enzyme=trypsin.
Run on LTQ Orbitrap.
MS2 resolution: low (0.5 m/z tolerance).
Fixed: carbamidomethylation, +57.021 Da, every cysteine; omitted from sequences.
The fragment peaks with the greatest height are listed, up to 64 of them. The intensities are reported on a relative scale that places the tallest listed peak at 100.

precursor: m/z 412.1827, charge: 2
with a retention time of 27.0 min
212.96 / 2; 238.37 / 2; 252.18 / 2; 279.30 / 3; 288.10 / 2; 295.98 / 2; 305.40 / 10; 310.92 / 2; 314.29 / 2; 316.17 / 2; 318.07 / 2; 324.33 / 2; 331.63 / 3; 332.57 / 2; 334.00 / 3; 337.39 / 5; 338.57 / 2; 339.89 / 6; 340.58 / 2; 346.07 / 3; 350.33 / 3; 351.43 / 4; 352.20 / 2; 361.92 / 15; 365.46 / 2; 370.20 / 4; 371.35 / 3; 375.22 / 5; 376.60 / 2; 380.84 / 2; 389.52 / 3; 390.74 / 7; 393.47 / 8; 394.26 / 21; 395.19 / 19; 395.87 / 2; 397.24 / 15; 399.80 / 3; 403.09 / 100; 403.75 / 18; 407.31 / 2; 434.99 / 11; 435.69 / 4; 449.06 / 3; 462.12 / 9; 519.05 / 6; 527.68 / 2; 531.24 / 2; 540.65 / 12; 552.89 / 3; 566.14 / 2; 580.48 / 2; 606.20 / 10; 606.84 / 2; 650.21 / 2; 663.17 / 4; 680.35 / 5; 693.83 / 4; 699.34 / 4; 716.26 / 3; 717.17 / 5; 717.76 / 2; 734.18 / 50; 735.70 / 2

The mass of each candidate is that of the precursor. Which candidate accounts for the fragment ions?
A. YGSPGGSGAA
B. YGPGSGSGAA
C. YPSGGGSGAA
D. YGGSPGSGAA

(B)
The b and y ion matches total 7 for A, 10 for B, 7 for C and 8 for D.

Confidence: 0.99
Fragment ions: 318.07 b_3; 361.92 y_5; 375.22 b_4; 403.09 p-18^2; 449.06 y_6; 462.12 b_5; 519.05 b_6; 606.20 b_7; 663.17 b_8; 716.26 b_9-18; 734.18 b_9